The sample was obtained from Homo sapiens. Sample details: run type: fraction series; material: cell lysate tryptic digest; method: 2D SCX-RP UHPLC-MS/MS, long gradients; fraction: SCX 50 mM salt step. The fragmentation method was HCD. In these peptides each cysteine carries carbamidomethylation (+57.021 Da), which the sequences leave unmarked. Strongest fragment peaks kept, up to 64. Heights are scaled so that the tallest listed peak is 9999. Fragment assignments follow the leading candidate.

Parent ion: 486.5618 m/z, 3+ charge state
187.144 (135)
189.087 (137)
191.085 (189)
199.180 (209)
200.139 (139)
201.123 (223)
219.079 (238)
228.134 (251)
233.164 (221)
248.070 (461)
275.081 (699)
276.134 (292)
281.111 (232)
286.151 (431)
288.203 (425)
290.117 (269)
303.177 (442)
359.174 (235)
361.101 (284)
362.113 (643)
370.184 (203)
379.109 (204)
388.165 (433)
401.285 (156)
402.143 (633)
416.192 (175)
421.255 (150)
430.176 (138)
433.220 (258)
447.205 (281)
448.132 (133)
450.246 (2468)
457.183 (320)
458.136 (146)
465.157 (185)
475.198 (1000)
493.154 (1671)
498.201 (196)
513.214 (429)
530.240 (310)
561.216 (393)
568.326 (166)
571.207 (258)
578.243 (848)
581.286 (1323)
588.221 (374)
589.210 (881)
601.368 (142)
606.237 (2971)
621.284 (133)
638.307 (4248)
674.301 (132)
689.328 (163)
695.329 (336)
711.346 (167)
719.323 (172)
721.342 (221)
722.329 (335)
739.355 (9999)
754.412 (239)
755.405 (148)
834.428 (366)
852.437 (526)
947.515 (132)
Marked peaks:
* 303.177 = y2
* 450.246 = y3
* 581.286 = y4
* 638.307 = y5
* 739.355 = y6
* 370.184 = y6^2+
* 852.437 = y7
* 219.079 = b2
* 379.109 = b3
* 493.154 = b4
* 606.237 = b5
* 719.323 = b6
* 286.151 = y2-NH3
* 433.220 = y3-NH3
* 621.284 = y5-NH3
* 721.342 = y6-H2O
* 722.329 = y6-NH3
* 834.428 = y7-H2O
* 947.515 = y8-H2O
* 361.101 = b3-H2O
* 588.221 = b5-H2O
* 589.210 = b5-NH3
* 191.085 = a2
* 465.157 = a4
* 578.243 = a5
* 200.139 = internal NL-CO
* 228.134 = internal NL
* 248.070 = internal SC
* 275.081 = internal CN
* 276.134 = internal FQ
* 290.117 = internal TGM
* 362.113 = internal SCN
* 388.165 = internal CNL
* 475.198 = internal SCNL
Rank 1: MSCNLITGMFQR, 99%
Error: +0.7 ppm; Order not shown by the fragments: M1-S2, Q11-R12